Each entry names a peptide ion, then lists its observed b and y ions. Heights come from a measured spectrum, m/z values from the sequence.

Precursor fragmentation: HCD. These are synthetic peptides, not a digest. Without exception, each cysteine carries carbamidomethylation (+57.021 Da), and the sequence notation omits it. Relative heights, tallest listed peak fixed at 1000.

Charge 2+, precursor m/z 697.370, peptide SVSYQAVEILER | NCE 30
175.12 ... 130 y1
187.11 ... 382 b2
274.14 ... 214 b3
304.16 ... 79 y2
417.25 ... 156 y3
437.20 ... 27 b4
479.27 ... 44 y8^2+
530.33 ... 189 y4
560.80 ... 26 y9^2+
565.26 ... 22 b5
636.30 ... 31 b6
653.85 ... 7 y11^2+
659.37 ... 443 y5
758.44 ... 530 y6
829.48 ... 1000 y7
957.54 ... 736 y8
1120.60 ... 227 y9
1207.63 ... 612 y10

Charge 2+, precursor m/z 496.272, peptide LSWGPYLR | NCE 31
175.12 ... 77 y1
201.12 ... 139 b2
274.66 ... 99 y4^2+
288.20 ... 21 y2
303.17 ... 9 y5^2+
387.20 ... 5 b3
396.21 ... 62 y6^2+
439.73 ... 5 y7^2+
444.22 ... 11 b4
451.27 ... 26 y3
548.32 ... 441 y4
605.34 ... 1000 y5
791.42 ... 592 y6
878.45 ... 433 y7

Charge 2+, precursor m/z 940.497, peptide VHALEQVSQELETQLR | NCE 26
175.12 ... 102 y1
237.13 ... 1000 b2
288.20 ... 64 y2
308.17 ... 852 b3
416.26 ... 108 y3
421.26 ... 337 b4
517.31 ... 201 y4
550.30 ... 427 b5
646.35 ... 193 y5
678.36 ... 378 b6
759.44 ... 213 y6
777.43 ... 540 b7
822.43 ... 33 y14^2+
864.46 ... 83 b8
888.48 ... 158 y7
890.96 ... 497 y15^2+
992.52 ... 58 b9
1016.54 ... 170 y8
1103.57 ... 890 y9
1121.56 ... 155 b10
1202.64 ... 388 y10
1234.64 ... 67 b11
1330.70 ... 467 y11
1363.69 ... 99 b12
1459.74 ... 512 y12
1572.82 ... 431 y13
1643.86 ... 714 y14
1705.88 ... 44 b15

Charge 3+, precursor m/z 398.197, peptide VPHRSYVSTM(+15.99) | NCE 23
166.05 ... 1000 y1
197.13 ... 163 b2
245.65 ... 23 b4^2+
267.10 ... 103 y2
334.19 ... 24 b3
354.13 ... 34 y3
370.70 ... 201 b6^2+
420.23 ... 358 b7^2+
463.75 ... 429 b8^2+
498.73 ... 163 y8^2+
514.27 ... 588 b9^2+
547.26 ... 318 y9^2+
740.38 ... 124 b6
839.45 ... 49 b7
926.48 ... 44 b8

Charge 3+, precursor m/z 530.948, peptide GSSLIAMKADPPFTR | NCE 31
145.06 ... 52 b2
175.12 ... 67 y1
232.09 ... 32 b3
260.65 ... 27 y4^2+
276.17 ... 10 y2
309.17 ... 182 y5^2+
345.18 ... 66 b4
366.69 ... 4 y6^2+
423.24 ... 30 y3
458.26 ... 20 b5
466.25 ... 146 y8^2+
487.75 ... 2 b10^2+
520.29 ... 173 y4
529.30 ... 7 b6
531.77 ... 109 y9^2+
567.29 ... 609 y10^2+
617.34 ... 1000 y5
623.83 ... 594 y11^2+
660.34 ... 7 b7
680.38 ... 160 y12^2+
723.89 ... 50 y13^2+
732.37 ... 48 y6
803.40 ... 72 y7
859.47 ... 6 b9
931.50 ... 33 y8
974.50 ... 27 b10
1062.54 ... 10 y9
1133.58 ... 10 y10

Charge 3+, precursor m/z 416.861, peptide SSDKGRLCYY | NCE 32
175.07 ... 317 b2
182.08 ... 1000 y1
290.10 ... 58 b3
316.16 ... 247 b6^2+
345.14 ... 88 y2
372.70 ... 88 b7^2+
416.19 ... 23 y6^2+
452.72 ... 630 b8^2+
480.24 ... 29 y7^2+
534.25 ... 39 b9^2+
537.76 ... 38 y8^2+
581.27 ... 68 y9^2+
631.32 ... 107 b6
744.40 ... 76 b7
831.38 ... 103 y6
904.43 ... 108 b8
959.48 ... 24 y7